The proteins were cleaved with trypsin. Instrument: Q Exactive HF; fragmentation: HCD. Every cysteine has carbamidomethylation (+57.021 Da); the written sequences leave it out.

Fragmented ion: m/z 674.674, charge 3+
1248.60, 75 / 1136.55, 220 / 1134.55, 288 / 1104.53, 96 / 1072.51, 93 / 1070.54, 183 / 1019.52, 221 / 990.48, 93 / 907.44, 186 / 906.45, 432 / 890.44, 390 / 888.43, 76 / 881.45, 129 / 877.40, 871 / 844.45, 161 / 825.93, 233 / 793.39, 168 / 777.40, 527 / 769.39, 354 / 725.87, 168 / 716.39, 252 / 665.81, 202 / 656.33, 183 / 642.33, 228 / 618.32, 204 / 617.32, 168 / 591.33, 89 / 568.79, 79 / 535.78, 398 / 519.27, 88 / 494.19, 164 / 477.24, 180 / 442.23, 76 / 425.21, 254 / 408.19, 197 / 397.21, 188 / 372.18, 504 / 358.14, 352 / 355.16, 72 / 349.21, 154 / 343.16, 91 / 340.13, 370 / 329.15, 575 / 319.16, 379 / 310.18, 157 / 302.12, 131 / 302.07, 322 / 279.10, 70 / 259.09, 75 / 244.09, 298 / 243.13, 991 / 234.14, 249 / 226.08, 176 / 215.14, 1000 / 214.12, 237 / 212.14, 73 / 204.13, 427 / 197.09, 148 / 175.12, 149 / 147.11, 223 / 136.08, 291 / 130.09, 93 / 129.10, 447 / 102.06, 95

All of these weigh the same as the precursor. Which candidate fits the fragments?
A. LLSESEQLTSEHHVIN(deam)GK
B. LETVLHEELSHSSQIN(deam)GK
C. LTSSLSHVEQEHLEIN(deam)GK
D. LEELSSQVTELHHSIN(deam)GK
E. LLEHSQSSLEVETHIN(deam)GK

LEELSSQVTELHHSIN(deam)GK, labeled D.

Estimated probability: 99%
Annotated peaks: 102.06 imm. E; 129.10 y1-H2O; 130.09 y1-NH3; 147.11 y1; 204.13 y2; 215.14 a2; 243.13 b2; 319.16 y3; 372.18 b3; 397.21 y7²⁺; 519.27 y5; 568.79 y10²⁺; 618.32 y11²⁺; 656.33 y6; 725.87 y13²⁺; 769.39 y14²⁺; 793.39 y7; 825.93 y15²⁺; 881.45 y16-H2O²⁺; 890.44 y16²⁺; 1136.55 y10